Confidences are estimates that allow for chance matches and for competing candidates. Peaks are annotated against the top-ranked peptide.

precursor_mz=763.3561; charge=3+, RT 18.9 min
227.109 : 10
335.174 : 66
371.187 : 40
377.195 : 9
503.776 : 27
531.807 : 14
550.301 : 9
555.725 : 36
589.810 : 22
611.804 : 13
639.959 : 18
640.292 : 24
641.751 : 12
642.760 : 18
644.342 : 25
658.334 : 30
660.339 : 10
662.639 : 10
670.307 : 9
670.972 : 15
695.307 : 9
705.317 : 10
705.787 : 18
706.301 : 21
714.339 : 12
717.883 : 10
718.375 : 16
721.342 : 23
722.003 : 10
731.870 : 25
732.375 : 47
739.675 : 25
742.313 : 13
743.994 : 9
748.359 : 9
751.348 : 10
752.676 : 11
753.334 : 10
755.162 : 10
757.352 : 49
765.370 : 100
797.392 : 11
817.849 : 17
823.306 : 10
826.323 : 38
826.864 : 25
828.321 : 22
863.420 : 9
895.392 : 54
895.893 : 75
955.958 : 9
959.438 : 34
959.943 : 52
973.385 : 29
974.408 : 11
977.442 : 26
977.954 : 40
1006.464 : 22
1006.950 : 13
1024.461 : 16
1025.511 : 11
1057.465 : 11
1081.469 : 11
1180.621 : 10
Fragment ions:
y3 +GMK 335.17
y7 826.32
y8 +F 973.39
y9++ +H 555.73
y11++ +GD 641.75
y14++ +ELK 826.86
y15++ +H 895.39
y16++ +K 959.44
y19+++ +GIE 739.68
b4 371.19
b11++ 589.81
b12++ +H 658.33
b13++ +F 731.87
b14++ +M 797.39
b17++ +MND 977.44
y13-H2O++ 753.33
y14-H2O++ 817.85
b7-NH3 748.36
precursor-H2O+++ 757.35
y15++ iso1 895.89
y16++ iso1 959.94
Proposed peptide: AGIEKHELKGDHFMMNDGMK (strong, 90%)
Bonds covered: 10 of 19; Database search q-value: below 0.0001; Neutral mass: 2287.046 Da

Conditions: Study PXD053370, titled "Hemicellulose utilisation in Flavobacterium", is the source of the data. The sample under study is from Flavobacterium sp. F52. Sample details: strain: DSM2064 (UW101); material: whole cells; medium: minimal A medium with glucose. Cleavage enzyme: trypsin. Measured on Orbitrap Fusion.